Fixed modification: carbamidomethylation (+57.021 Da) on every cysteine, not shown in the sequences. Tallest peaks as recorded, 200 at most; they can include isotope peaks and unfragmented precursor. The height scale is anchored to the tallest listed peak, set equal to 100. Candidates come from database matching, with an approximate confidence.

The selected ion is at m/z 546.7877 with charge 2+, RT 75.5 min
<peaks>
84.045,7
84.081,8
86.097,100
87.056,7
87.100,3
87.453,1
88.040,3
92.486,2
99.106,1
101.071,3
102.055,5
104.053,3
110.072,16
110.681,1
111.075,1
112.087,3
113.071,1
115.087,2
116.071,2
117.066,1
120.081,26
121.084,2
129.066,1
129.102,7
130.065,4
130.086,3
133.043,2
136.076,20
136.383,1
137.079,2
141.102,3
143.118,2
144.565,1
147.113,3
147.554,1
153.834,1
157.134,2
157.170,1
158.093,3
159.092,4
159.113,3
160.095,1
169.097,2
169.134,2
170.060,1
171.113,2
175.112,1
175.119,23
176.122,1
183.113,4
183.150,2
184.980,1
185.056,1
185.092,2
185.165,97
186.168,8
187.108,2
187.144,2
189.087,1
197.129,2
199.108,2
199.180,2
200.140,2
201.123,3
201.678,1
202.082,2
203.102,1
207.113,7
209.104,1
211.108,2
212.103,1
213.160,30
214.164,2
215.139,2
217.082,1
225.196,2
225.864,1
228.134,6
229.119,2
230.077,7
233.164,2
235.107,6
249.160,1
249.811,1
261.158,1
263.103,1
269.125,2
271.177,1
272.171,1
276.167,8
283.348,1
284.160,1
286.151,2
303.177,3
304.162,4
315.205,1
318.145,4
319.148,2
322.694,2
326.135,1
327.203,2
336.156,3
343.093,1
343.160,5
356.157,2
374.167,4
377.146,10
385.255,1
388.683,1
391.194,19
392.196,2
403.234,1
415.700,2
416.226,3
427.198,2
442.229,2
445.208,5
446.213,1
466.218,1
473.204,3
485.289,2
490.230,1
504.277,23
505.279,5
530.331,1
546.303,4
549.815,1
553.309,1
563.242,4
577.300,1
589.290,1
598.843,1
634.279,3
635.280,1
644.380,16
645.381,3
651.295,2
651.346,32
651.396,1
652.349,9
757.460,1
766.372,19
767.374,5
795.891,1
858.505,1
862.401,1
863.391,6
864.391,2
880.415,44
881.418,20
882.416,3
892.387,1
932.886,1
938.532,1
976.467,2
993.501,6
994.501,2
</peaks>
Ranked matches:
- VLNDFLSER, very strong
Modifications: none; Monoisotopic mass: 1091.5611 Da; Error: -0.3 ppm; Explained intensity: 70%; Species: Dicentrarchus labrax; Neutral mass: 1091.561 Da; Order taken from the database: none
Fragment assignments:
ion	m/z
Imm-E-H2O	84.045
Imm-L/I	86.097
Imm-N	87.056
Imm-L/I M+1	87.100
Imm-D	88.040
Imm-E	102.055
Imm-R-NH3	112.087
Imm-F	120.081
Imm-F M+1	121.084
y1-NH3	158.093
y1	175.119
y1 M+1	176.122
int. LS-H2O	183.113
a2	185.165
a2 M+1	186.168
int. SE-CO	189.087
int. LN-CO	200.140
int. LS	201.123
int. ND-CO	202.082
b2	213.160
b2 M+1	214.164
int. SE	217.082
int. LN	228.134
int. ND	230.077
int. FL-CO	233.164
int. DF-CO	235.107
int. FL	261.158
int. DF	263.103
y2-H2O	286.151
y2	304.162
b3	327.203
int. LND	343.160
y3-NH3	374.167
int. NDF	377.146
y3	391.194
y3 M+1	392.196
b4	442.229
int. LNDF	490.230
y4	504.277
y4 M+1	505.279
y5	651.346
y5 M+1	652.349
y6	766.372
y6 M+1	767.374
y7-H2O	862.401
y7-NH3	863.391
y7-NH3 M+1	864.391
y7	880.415
y7 M+1	881.418
y7 M+2	882.416
y8-NH3	976.467
y8	993.501
y8 M+1	994.501

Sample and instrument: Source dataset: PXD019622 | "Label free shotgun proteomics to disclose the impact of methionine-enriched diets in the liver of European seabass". Species sampled: Dicentrarchus labrax. The sample: material: liver; time: 85 days of feeding. Enzyme used for proteolysis: trypsin. Spectrometer: Q Exactive.